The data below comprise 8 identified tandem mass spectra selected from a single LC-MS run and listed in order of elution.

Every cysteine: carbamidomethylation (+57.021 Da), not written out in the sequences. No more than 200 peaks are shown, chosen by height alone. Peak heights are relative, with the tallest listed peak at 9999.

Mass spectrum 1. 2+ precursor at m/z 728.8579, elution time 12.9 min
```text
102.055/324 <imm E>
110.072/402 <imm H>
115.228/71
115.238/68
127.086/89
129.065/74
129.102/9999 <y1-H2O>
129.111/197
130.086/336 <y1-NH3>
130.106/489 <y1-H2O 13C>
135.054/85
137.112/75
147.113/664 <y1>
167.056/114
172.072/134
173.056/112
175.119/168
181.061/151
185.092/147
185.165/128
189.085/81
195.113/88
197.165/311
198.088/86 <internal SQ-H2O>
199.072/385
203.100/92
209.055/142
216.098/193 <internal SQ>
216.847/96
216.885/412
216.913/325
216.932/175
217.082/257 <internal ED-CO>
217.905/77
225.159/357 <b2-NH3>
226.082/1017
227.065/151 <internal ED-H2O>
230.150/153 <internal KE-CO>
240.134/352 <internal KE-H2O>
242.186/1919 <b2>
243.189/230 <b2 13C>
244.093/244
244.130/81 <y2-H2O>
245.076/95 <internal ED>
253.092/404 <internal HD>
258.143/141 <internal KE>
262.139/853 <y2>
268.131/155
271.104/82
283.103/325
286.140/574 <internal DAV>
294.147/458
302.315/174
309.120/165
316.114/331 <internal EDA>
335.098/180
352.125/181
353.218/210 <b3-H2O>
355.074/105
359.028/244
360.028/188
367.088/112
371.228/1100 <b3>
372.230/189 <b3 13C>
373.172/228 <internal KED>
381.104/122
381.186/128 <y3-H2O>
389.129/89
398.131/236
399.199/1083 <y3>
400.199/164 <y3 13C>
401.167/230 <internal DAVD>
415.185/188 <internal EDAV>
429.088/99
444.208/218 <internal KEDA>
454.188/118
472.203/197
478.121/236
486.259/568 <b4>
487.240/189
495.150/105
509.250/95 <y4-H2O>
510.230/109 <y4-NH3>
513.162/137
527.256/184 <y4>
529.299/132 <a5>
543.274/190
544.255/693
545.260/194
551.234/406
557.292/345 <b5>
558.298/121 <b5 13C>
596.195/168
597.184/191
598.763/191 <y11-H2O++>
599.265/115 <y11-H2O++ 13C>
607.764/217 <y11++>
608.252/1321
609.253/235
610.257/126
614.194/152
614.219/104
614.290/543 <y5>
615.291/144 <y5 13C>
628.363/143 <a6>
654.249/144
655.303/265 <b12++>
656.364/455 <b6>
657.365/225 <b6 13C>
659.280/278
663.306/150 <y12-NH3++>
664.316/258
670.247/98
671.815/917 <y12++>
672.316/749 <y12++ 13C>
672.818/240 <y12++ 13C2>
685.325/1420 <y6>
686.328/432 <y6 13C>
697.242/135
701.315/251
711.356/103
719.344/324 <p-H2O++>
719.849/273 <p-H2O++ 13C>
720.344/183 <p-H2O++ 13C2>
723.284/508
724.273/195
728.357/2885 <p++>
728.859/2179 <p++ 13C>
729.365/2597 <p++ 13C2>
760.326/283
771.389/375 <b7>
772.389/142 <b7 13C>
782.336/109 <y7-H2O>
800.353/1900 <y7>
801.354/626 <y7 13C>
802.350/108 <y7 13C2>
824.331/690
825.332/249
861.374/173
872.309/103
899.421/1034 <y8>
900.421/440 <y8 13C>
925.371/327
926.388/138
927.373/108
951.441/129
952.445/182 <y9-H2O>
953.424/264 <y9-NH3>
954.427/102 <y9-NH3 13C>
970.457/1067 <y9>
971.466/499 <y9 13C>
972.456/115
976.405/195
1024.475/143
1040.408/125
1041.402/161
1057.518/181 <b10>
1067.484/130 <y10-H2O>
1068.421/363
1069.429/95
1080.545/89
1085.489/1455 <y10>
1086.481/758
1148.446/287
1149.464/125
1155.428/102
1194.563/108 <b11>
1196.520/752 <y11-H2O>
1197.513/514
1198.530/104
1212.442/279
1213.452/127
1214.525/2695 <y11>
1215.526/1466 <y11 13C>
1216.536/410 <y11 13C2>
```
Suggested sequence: LKEDAVDASQHDK as its M+1 isotope [0.99]

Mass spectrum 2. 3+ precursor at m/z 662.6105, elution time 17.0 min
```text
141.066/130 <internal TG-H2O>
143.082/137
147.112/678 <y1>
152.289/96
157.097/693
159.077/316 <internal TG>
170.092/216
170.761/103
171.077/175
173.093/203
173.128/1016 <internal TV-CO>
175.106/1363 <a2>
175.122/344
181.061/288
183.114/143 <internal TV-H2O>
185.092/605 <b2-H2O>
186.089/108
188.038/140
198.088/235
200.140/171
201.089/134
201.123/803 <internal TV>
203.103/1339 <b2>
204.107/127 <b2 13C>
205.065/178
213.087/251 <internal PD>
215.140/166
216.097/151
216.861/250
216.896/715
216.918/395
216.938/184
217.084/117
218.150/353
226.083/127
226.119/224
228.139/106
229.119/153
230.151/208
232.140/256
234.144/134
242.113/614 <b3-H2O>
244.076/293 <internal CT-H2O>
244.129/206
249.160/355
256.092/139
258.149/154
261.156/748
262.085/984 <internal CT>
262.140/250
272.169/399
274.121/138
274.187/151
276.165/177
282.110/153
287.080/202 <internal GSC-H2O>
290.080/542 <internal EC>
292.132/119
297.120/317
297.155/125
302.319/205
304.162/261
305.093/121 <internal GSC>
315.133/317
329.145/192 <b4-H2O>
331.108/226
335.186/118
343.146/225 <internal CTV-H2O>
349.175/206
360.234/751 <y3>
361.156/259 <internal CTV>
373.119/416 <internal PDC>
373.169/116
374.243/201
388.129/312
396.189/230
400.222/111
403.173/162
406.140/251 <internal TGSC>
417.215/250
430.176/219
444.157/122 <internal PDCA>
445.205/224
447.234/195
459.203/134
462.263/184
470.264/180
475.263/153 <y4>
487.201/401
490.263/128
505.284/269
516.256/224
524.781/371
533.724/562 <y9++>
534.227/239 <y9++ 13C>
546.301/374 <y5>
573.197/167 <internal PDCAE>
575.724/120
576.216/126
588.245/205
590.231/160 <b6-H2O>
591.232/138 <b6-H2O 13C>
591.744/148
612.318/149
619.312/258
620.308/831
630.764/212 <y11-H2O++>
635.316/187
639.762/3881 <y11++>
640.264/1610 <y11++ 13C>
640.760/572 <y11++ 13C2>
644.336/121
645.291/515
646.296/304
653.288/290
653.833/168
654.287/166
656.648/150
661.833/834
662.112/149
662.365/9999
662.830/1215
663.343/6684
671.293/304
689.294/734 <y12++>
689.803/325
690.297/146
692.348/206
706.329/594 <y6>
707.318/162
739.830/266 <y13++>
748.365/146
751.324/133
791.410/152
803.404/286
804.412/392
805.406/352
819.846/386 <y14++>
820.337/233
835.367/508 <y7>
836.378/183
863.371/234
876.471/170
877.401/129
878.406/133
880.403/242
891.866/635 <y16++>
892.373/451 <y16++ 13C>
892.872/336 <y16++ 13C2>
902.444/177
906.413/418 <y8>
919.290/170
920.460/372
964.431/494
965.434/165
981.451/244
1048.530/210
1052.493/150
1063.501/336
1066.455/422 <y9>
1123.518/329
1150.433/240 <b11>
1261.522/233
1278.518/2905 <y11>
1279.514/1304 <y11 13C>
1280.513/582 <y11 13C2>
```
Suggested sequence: TTGSCTVPDCAECADGRK as its M+1 isotope [0.99]

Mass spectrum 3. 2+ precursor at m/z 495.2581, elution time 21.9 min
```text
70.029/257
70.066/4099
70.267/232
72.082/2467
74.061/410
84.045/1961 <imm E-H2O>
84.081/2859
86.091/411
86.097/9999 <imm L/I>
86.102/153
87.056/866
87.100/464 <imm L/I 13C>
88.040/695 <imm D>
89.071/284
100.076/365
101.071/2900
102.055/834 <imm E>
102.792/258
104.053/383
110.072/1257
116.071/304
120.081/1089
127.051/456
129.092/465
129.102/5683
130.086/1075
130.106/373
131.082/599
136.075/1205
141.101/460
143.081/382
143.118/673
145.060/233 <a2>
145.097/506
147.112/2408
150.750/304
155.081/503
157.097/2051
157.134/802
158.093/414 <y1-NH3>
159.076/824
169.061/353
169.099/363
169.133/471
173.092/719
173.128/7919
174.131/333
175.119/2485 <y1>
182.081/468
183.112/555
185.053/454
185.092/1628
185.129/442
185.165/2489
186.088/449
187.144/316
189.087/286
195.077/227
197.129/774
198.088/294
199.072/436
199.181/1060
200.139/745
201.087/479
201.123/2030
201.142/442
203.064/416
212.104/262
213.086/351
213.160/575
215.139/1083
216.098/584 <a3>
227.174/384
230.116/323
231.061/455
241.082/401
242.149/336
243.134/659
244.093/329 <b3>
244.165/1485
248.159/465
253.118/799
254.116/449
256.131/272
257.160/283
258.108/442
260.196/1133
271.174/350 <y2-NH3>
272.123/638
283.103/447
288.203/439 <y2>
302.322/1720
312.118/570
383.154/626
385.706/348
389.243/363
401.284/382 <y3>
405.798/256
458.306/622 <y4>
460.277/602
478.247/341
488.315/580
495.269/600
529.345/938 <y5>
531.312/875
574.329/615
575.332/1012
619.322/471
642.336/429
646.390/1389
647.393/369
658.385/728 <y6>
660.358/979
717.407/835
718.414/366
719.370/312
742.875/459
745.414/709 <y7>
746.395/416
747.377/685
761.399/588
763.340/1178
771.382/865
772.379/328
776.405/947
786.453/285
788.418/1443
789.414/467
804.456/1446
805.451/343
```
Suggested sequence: GDASEAGILR as its M+1 isotope [0.95]

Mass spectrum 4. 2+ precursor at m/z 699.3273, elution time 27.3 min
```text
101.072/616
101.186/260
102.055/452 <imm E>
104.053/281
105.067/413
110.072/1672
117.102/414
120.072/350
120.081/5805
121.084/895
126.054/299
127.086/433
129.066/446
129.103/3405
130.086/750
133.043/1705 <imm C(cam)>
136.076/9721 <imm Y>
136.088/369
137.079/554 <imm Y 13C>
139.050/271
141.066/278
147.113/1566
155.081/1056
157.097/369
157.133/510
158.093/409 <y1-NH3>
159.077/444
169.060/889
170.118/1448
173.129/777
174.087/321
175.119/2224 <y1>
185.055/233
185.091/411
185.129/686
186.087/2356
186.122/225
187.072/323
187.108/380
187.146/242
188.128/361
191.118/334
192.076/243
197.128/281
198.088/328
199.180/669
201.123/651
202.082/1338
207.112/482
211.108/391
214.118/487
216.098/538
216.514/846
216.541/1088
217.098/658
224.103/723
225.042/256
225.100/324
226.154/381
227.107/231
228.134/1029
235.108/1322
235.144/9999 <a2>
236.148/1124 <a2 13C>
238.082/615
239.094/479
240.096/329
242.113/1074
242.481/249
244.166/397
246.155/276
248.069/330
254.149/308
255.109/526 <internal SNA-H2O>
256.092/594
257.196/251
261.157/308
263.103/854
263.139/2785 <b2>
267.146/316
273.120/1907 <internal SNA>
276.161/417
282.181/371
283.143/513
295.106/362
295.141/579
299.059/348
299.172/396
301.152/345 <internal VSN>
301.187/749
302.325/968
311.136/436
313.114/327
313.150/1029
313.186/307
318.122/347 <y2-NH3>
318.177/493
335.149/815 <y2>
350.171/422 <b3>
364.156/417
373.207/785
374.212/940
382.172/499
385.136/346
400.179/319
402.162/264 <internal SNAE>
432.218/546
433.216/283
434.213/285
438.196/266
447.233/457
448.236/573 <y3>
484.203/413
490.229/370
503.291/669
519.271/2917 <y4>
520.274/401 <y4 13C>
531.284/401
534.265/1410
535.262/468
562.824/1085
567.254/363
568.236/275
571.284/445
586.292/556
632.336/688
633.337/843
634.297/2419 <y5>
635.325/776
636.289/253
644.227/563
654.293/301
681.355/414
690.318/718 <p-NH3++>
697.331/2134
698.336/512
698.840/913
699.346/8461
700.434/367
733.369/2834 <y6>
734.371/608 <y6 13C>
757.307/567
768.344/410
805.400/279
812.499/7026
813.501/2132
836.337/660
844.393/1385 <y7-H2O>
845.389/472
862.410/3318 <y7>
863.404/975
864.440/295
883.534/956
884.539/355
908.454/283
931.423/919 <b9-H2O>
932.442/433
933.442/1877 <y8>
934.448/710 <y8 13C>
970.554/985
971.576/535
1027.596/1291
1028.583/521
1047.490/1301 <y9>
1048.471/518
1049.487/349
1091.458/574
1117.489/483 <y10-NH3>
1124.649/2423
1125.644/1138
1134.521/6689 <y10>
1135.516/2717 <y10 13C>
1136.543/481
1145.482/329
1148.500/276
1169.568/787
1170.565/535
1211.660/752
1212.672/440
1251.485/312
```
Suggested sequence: YVSNAEVDAICR as its M+1 isotope [0.99]

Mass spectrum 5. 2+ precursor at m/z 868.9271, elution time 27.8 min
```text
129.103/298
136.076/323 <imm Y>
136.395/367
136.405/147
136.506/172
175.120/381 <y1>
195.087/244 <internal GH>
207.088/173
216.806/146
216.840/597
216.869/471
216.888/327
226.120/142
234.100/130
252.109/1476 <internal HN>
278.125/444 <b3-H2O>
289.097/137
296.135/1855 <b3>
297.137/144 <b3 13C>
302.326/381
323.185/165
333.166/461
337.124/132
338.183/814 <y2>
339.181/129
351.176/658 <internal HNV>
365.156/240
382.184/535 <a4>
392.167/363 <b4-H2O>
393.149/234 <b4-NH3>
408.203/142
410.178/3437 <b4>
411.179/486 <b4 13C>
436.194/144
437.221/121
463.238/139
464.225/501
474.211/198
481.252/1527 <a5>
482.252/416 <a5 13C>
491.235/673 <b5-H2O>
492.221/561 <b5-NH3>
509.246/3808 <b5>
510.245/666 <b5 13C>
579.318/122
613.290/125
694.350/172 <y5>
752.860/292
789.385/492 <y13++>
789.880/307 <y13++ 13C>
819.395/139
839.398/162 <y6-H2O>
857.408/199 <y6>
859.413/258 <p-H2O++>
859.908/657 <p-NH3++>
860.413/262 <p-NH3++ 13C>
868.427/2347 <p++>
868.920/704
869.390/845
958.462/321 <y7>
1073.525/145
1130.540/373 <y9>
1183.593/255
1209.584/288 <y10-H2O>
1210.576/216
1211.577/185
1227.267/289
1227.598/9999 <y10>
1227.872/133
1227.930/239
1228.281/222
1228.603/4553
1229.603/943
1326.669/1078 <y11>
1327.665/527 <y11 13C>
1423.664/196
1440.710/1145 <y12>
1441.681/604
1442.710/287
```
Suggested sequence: TGHNVPTATYNLEYR as its M+1 isotope [0.99]

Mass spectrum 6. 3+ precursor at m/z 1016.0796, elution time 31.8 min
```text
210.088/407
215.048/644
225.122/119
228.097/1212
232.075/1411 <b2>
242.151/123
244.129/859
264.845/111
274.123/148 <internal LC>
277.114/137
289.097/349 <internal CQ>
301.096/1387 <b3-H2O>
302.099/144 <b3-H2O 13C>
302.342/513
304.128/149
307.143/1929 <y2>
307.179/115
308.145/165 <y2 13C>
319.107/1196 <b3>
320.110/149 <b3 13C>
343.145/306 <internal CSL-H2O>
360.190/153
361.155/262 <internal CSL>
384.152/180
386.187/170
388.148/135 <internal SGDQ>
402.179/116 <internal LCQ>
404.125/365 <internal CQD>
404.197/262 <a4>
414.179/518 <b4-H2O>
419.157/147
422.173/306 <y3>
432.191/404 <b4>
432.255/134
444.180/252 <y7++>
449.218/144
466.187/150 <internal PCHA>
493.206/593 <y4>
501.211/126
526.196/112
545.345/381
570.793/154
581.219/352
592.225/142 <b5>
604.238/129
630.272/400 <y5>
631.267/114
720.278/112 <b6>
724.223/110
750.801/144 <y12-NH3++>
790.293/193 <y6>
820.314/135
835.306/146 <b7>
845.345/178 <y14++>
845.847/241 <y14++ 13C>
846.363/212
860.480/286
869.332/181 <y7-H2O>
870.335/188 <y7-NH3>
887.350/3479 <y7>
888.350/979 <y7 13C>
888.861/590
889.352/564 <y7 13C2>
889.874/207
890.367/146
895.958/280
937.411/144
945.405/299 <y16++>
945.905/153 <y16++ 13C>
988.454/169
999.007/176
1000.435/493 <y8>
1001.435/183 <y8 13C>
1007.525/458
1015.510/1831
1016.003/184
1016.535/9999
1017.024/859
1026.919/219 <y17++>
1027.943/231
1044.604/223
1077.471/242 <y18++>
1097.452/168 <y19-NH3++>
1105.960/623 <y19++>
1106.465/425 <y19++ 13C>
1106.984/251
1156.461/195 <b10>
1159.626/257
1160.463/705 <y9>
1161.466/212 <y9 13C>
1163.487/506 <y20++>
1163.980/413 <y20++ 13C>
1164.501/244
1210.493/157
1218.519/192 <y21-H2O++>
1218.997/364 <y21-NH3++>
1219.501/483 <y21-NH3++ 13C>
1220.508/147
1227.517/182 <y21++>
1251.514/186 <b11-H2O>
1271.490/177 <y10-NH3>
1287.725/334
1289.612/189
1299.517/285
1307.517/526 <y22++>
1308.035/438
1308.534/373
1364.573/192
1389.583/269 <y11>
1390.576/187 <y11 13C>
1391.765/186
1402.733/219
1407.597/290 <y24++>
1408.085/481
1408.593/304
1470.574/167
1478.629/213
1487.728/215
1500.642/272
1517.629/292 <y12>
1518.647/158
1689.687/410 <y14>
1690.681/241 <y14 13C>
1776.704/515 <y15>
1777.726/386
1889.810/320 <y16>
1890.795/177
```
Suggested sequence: ACSLCQDGTYLSGDQTQCLPCHADCK as its M+1 isotope [0.99]

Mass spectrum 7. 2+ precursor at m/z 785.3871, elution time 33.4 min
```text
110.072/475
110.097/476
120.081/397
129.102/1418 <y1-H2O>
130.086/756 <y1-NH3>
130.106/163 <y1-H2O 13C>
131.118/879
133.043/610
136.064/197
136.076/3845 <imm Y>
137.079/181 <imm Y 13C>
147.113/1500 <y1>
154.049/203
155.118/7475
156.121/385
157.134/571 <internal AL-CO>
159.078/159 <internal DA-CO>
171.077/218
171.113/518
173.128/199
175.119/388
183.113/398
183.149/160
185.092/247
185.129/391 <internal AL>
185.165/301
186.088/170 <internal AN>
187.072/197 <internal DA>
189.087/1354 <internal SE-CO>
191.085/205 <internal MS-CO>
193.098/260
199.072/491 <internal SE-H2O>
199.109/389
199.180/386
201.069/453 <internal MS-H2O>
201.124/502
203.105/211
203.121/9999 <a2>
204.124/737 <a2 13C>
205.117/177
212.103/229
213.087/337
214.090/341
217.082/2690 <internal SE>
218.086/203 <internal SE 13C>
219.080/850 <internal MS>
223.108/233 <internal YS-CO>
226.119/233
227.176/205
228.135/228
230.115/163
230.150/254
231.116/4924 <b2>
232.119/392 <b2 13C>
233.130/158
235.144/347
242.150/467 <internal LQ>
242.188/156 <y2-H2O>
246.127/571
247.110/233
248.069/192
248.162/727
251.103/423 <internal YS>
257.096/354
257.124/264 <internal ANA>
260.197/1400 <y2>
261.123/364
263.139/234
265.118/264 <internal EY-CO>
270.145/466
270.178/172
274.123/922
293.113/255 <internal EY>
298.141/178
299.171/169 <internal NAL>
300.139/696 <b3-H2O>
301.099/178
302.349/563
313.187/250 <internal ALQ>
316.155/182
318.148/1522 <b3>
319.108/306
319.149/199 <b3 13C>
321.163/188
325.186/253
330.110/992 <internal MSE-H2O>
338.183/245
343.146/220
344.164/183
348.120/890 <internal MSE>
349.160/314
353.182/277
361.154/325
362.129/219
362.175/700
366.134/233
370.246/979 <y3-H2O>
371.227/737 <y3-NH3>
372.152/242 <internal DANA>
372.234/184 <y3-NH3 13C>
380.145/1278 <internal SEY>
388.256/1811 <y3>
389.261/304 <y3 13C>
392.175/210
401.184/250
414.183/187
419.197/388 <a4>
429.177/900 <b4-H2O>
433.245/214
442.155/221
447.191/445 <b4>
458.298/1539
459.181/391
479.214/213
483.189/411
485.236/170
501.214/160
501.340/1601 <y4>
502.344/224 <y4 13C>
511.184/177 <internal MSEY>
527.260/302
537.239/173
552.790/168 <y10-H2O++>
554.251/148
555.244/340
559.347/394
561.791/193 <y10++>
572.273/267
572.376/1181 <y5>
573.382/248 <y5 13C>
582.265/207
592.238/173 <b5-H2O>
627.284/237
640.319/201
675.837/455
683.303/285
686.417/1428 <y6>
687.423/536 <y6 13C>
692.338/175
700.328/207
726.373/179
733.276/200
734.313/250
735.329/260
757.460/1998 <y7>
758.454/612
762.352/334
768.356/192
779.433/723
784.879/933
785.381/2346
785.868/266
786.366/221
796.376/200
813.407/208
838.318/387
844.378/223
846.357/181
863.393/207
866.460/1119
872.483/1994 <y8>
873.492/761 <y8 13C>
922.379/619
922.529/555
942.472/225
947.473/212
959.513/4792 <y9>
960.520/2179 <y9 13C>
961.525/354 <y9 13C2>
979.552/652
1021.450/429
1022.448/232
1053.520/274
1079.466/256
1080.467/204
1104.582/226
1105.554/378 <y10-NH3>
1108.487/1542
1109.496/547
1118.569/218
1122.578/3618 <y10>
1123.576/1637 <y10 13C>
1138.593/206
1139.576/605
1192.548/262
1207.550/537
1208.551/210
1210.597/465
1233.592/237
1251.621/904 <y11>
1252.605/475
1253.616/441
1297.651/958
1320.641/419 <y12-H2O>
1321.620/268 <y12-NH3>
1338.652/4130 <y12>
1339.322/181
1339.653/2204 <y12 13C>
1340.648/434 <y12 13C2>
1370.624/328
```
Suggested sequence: VMSEYSDANALQLK as its M+1 isotope [0.99]

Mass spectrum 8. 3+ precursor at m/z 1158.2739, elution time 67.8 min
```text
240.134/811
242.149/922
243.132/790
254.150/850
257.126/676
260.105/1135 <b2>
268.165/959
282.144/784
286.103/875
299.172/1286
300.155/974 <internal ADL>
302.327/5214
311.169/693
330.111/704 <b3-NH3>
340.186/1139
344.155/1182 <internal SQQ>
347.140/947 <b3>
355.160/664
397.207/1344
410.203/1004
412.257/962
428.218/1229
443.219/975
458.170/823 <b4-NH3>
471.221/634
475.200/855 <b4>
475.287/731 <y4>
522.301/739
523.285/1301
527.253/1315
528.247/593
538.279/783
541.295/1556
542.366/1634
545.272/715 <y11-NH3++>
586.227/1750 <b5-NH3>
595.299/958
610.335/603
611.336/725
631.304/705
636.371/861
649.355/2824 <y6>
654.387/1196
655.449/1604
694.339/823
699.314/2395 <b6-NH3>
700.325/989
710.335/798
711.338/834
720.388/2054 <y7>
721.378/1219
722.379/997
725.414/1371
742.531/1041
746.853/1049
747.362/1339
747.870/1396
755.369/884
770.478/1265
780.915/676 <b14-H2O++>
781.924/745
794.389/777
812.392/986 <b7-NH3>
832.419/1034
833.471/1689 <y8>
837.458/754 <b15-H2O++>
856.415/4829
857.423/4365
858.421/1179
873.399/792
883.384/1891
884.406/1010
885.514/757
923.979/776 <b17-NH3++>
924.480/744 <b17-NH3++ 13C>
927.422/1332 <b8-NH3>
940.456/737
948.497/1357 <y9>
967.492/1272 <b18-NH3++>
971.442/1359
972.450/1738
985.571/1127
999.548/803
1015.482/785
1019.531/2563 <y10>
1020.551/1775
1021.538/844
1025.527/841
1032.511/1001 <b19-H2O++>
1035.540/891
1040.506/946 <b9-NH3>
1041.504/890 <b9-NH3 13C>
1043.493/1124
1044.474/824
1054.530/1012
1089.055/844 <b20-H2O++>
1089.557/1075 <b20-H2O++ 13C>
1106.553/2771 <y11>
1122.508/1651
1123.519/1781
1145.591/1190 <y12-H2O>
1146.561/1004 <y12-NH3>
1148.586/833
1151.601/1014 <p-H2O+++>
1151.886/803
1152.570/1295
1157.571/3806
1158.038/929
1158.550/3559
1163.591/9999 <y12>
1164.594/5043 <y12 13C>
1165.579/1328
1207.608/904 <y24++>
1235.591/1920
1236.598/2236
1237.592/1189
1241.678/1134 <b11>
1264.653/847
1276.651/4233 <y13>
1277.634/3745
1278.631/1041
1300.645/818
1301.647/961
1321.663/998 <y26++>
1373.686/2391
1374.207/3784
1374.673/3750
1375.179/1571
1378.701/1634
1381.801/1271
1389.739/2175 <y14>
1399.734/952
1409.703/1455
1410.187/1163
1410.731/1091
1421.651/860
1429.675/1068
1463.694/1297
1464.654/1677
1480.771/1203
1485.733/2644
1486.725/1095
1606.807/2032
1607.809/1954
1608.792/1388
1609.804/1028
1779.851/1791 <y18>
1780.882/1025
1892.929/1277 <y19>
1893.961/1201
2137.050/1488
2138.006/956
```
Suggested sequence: QMSQQILDLLATHVLGDSMLIGSADLASSNLTK as its M+2 isotope [0.95]

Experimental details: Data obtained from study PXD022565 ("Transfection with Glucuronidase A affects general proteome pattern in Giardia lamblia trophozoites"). This one is from Giardia duodenalis assemblage B. The sample: strain: WBC6; material: trophozoites; genotype: wild type (untransfected); medium: modified TYI-S-33. Proteins were digested with trypsin. Acquired on Q Exactive HF with HCD.